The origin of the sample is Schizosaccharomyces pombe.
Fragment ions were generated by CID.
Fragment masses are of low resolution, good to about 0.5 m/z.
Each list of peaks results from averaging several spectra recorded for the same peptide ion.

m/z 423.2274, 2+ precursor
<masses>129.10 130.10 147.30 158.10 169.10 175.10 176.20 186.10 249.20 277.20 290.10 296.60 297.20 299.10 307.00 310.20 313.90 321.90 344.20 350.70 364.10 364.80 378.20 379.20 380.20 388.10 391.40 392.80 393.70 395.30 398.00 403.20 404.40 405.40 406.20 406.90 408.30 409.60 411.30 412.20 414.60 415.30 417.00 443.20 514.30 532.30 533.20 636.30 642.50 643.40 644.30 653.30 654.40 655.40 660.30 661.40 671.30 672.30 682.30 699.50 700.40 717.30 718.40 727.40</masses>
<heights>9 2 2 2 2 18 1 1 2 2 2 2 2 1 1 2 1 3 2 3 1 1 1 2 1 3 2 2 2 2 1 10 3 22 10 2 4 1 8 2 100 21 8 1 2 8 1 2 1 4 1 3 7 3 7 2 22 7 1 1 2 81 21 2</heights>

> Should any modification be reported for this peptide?
The answer is no.

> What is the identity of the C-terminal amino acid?
Arginine (R).

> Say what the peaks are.
* 175.10 = y1
* 290.10 = y2
* 403.20 = y3
* 532.30 = y4
* 660.30 = y5
* 717.30 = y6
* 671.30 = b6
* 297.20 = b3-17
* 653.30 = b6-18
* 654.40 = b6-17
* 414.60 = precursor-18^2
* 404.40 = y3 M+1
* 533.20 = y4 M+1
* 655.40 = b6-17 M+1
* 661.40 = y5 M+1
* 672.30 = b6 M+1
* 718.40 = y6 M+1

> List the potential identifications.
1. KGQELDR (very high)

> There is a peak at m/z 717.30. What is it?
The m/z 717.30 peak is y6, meaning the last 6 residues (GQELDR), charge 1+.

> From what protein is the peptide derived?
Thioredoxin-2, mitochondrial (trx2, O94504), residues 109 to 115.